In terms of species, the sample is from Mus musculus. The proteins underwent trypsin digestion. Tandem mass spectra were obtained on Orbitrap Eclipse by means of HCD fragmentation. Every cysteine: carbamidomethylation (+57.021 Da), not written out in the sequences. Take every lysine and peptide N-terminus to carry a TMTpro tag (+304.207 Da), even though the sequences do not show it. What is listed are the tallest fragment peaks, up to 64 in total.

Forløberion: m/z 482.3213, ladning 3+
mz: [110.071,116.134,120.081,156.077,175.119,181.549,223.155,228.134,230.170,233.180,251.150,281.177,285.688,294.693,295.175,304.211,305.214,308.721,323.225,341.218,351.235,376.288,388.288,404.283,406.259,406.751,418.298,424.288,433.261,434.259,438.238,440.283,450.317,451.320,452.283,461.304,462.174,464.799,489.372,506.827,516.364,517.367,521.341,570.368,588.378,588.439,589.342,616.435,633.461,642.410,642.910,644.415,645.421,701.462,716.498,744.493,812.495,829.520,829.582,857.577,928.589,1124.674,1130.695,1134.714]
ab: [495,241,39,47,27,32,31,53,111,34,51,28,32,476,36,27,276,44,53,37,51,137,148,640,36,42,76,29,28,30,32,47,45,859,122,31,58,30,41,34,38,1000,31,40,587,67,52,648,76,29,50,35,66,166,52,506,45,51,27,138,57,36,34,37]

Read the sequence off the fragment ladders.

The precursor at m/z 482.3213, charge 3+, has a neutral mass of 1443.942 Da.

y series, C-terminal residue first, counted from water plus a proton (19.018):
y1 451.320: +432.302 = K(+304.21)
y2 588.378: +137.058 = H
y3 701.462: +113.084 = L/I
y4 829.520: +128.058 = Q
y5 928.589: +99.069 = V
From the end of the y ladder to the whole peptide (MH+): 516.36 = a gap, perhaps L/I + V, after taking off the terminal +304.21

b ladder (N-terminus first), start = proton (1.007):
b1 404.283: +403.276 = V with the terminal +304.21
b2 517.367: +113.084 = L/I
b3 616.435: +99.068 = V
b4 744.493: +128.058 = Q
b5 857.577: +113.084 = L/I
Interval from the last b ion to the full peptide (MH+ less H2O): 569.36 = a gap, perhaps H + K(+304.21)

For the matched peptide, VIVQLHK, the calculated mass is 1443.942 Da. Note that the steps do not separate L from I.

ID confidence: 0.99
Assignments:
  110.071 immonium H
  223.155 int LH-CO
  228.134 int VQ
  251.150 int LH
  294.693 y2^2+
  305.214 intact tag
  341.218 int IVQ
  351.235 y3^2+
  376.288 a1
  404.283 b1
  406.751 y4-NH3^2+
  451.320 y1
  464.799 y5^2+
  489.372 a2
  517.367 b2
  521.341 y6^2+
  570.368 y2-H2O
  588.378 y2
  588.439 a3
  616.435 b3
  701.462 y3
  716.498 a4
  744.493 b4
  812.495 y4-NH3
  829.520 y4
  829.582 a5
  857.577 b5
  928.589 y5